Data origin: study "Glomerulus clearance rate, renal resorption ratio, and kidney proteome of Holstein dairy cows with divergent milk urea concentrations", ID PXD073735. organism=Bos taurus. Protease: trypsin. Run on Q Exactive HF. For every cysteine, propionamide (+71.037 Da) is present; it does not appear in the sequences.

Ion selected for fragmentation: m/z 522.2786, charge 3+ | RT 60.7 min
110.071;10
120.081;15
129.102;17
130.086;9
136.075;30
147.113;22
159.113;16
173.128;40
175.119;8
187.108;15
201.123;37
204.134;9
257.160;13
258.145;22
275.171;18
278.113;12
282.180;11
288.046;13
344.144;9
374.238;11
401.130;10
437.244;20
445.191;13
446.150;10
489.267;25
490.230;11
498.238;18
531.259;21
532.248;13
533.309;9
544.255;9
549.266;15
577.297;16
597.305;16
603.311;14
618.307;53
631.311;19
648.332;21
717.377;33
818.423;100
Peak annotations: 147.113 is y1 +K, 275.171 is y2 +Q, 374.238 is y3 +V, 489.267 is y4 +D, 618.307 is y5 +E, 717.377 is y6 +V, 818.423 is y7 +T, 187.108 is b2 +VS, 577.297 is b5 +LYN, 648.332 is b6 +A, 129.102 is y1-H2O, 130.086 is y1-NH3, 257.160 is y2-H2O, 258.145 is y2-NH3, 282.180 is b3-H2O, 631.311 is b6-NH3, 159.113 is a2, 173.128 is int. SL-CO, 201.123 is int. SL, 278.113 is int. YN, 344.144 is int. VED, 445.191 is int. TVED, 136.075 is imm(Y)
Peptide matches:
1. VSLYNAVTVEDVQK (99%)
Modified residues: none
Monoisotopic mass: 1563.8144 Da
Error: -0.3 ppm
Matched intensity: 72%
Backbone bonds with an ion: 10 of 13
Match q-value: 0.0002
Source protein: Phosphoserine aminotransferase (PSAT1, A0A3S5ZPF7)
Protein's organism: Bos taurus
Neutral mass: 1563.814 Da
Order not fixed by the main ion series: V1-S2, L3-N5